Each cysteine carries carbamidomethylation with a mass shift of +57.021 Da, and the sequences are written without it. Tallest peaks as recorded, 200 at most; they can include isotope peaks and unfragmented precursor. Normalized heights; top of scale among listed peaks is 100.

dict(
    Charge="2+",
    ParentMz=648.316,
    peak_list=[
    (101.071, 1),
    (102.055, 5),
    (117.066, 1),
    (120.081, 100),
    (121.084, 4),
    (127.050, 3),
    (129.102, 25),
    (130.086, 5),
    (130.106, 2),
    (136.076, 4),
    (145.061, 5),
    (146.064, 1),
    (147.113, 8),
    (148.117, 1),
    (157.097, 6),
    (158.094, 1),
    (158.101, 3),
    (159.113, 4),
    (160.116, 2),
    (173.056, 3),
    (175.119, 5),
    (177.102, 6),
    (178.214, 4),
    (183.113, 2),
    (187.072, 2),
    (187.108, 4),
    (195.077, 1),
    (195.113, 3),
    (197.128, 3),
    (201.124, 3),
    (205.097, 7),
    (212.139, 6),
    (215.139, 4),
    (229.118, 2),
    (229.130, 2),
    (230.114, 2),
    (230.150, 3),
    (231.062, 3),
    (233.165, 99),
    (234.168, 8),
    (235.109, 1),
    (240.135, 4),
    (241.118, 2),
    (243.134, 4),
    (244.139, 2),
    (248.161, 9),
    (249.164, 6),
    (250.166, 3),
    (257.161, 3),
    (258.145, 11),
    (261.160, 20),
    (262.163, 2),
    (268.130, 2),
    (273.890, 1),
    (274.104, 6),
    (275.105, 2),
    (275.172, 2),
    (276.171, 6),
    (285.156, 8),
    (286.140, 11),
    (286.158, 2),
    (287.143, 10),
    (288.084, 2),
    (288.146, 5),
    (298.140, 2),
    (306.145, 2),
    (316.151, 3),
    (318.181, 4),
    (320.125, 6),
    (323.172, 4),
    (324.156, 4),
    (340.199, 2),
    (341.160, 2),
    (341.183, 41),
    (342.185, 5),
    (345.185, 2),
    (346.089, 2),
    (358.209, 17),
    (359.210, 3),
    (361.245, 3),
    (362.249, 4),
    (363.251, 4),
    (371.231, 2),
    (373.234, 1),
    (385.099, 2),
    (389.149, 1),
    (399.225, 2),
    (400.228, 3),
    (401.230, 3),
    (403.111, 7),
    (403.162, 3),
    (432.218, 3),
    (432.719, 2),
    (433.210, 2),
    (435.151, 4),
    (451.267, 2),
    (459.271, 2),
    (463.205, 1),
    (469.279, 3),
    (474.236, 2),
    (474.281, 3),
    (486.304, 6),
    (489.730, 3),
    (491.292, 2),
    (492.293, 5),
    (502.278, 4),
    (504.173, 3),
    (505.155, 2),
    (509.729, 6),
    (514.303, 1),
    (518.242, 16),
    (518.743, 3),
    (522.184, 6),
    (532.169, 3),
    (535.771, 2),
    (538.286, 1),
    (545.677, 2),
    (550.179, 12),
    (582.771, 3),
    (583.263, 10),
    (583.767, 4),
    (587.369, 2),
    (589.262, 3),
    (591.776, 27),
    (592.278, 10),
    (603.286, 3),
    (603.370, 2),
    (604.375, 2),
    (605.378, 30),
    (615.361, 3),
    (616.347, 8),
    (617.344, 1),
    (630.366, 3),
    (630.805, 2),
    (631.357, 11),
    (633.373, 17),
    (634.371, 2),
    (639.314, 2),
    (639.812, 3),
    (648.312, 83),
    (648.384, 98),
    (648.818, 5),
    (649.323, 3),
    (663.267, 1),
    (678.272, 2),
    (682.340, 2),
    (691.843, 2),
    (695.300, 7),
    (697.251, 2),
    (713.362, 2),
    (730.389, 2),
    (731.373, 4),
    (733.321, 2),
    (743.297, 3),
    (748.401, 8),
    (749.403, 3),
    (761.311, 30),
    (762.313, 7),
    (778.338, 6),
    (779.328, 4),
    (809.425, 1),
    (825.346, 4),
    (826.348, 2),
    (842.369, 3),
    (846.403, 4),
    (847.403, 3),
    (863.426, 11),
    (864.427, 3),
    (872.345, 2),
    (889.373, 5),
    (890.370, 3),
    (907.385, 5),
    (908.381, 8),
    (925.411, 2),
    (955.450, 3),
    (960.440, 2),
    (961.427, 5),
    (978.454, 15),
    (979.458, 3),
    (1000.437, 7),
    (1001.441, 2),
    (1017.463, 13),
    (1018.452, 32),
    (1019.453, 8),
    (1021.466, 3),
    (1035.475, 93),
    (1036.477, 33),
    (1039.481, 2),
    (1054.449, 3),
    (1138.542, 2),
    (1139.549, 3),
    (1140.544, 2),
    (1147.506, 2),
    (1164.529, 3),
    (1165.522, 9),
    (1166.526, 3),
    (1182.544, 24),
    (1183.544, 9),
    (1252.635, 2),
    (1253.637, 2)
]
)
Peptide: LEIY(ph)PNPKNK
How sure: 98%
Modifications: phosphorylation on Y4
Ions assigned: 102.055 [immonium E]; 129.102 [y1-H2O]; 130.086 [y1-NH3]; 130.106 [y1-H2O 13C]; 136.076 [immonium Y]; 147.113 [y1]; 148.117 [y1 13C]; 215.139 [a2]; 243.134 [b2]; 244.139 [b2 13C]; 261.160 [y2]; 262.163 [y2 13C]; 340.199 [int. NPK]; 371.231 [y3-H2O]; 469.279 [y4-NH3]; 486.304 [y4]; 509.729 [b8-NH3++]; 518.242 [b8++]; 518.743 [b8++ 13C]; 582.771 [y9-H2O++]; 583.263 [y9-NH3++]; 583.767 [y9-NH3++ 13C]; 591.776 [y9++]; 592.278 [y9++ 13C]; 639.314 [precursor-H2O++]; 639.812 [precursor-NH3++]; 648.312 [precursor++]; 648.818 [precursor++ 13C]; 649.323 [precursor++ 13C2]; 678.272 [b5-H2O]; 889.373 [b7-H2O]; 890.370 [b7-H2O 13C]; 907.385 [b7]; 1017.463 [b8-H2O]; 1018.452 [b8-NH3]; 1019.453 [b8-NH3 13C]; 1035.475 [b8]; 1036.477 [b8 13C]; 1164.529 [y9-H2O]; 1165.522 [y9-NH3]; 1166.526 [y9-NH3 13C]; 1182.544 [y9]; 1183.544 [y9 13C]

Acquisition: This one is from Borreliella burgdorferi. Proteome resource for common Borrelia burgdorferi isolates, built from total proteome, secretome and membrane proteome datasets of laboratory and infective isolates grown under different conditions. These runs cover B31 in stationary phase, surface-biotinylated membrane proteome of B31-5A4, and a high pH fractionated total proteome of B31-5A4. Sample details: run type: fraction series; strain: B31-5A4; extract: total proteome, high pH reversed-phase fractionation; fraction: fraction 7.